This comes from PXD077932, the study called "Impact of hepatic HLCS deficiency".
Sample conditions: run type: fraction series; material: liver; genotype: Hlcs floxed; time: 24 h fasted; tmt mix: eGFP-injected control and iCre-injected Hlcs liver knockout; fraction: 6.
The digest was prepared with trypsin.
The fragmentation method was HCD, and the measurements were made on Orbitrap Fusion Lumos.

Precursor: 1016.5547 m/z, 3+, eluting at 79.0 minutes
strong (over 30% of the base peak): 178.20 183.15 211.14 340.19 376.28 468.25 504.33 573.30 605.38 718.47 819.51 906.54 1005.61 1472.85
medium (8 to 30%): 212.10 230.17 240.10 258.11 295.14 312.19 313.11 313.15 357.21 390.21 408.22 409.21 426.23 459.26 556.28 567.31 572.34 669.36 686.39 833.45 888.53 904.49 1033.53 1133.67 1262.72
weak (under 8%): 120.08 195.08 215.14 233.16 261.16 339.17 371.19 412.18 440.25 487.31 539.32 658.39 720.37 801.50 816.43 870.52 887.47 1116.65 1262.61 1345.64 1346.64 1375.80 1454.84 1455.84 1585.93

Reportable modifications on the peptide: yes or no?
Yes, namely a TMT 6/10/11-plex tag on K25.

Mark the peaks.
F immonium at 120.08; internal IP-CO at 183.15; b2-NH3 at 195.08; internal IP at 211.14; b2 at 212.10; internal TL at 215.14; whole tag at 230.17; internal LF-CO at 233.16; internal EQ-H2O at 240.10; internal EQ at 258.11; internal LF at 261.16; b3-H2O at 295.14; internal PTL at 312.19; b3 at 313.15; internal PLE at 340.19; internal LEQ at 371.19; y1 at 376.28; b4-H2O at 408.22; b4-NH3 at 409.21; b4 at 426.23; internal PTLF at 459.26; internal PLEQ at 468.25; y2-NH3 at 487.31; y2 at 504.33; b5-NH3 at 556.28; internal PLEQV at 567.31; internal PTLFI at 572.34; b5 at 573.30; y3 at 605.38; a6 at 658.39; b6-NH3 at 669.36; b6 at 686.39; y4 at 718.47; y5-H2O at 801.50; b7-NH3 at 816.43; y5 at 819.51; b7 at 833.45; b8-NH3 at 887.47; y6-H2O at 888.53; b8 at 904.49; y6 at 906.54; y7 at 1005.61; b9 at 1033.53; y8-NH3 at 1116.65; y8 at 1133.67; b11 at 1262.61; y9 at 1262.72; b12-H2O at 1345.64; b12-H2O isotope at 1346.64; y10 at 1375.80; y11-H2O at 1454.84; y11-NH3 at 1455.84; y11 at 1472.85; y12 at 1585.93

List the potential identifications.
NPTLFIFAENDTVIPLEQVSTLTQK(tmt)
Confidence: secure

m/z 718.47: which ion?
mz=718.47; ion=y4; description=the last 4 residues (LTQK), charge 1+

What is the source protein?
Carboxymethylenebutenolidase homolog (Cmbl, Q8R1G2), residues 169 to 193.

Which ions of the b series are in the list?
b2, b3, b4, b5, b6, b7, b8, b9 and b11.

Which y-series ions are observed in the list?
y1, y2, y3, y4, y5, y6, y7, y8, y9, y10, y11 and y12.